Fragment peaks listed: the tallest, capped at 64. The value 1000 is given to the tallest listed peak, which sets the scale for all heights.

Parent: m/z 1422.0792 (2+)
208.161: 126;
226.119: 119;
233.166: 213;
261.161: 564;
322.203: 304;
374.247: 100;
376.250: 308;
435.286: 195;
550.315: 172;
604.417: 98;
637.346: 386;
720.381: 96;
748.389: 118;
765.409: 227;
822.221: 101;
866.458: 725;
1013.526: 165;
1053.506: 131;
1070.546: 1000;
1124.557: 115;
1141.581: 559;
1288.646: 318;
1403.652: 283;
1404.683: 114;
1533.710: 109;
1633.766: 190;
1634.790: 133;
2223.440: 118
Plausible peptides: {"IFIEDT[Phospho]DS[Phospho]ETEDFAGFTQSDLNGK[Label:2H(4)]": "85%", "IFIEDTDS[Phospho]ET[Phospho]EDFAGFTQSDLNGK[Label:2H(4)]": "5%"}
Modifications: phosphorylation on T6, phosphorylation on S8 and a SILAC label on K24
Theoretical neutral mass: 2842.1449 Da
Mass error: -0.4 ppm
Intensity explained: 79%
Observed mass: 2842.144 Da
Order not fixed by the main ion series: I1-F2, E4-E9, T10-D12, G23-K24
Labelled peaks for the leading candidate: 1070.546 is y10; 866.458 is y8; 261.161 is b2; 1141.581 is y11; 637.346 is y6; 1288.646 is y12; 322.203 is y3; 765.409 is y7; 233.166 is a2; 435.286 is y4; 1633.766 is y15; 550.315 is y5; 1013.526 is y9; 1053.506 is y10-NH3; 208.161 is y2; 748.389 is y7-NH3; 1124.557 is y11-NH3; 374.247 is b3

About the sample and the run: The sample was obtained from Homo sapiens. For digestion, trypsin was used. The instrument used was Q Exactive HF-X. Note that fragments of known charge are reported as if singly charged.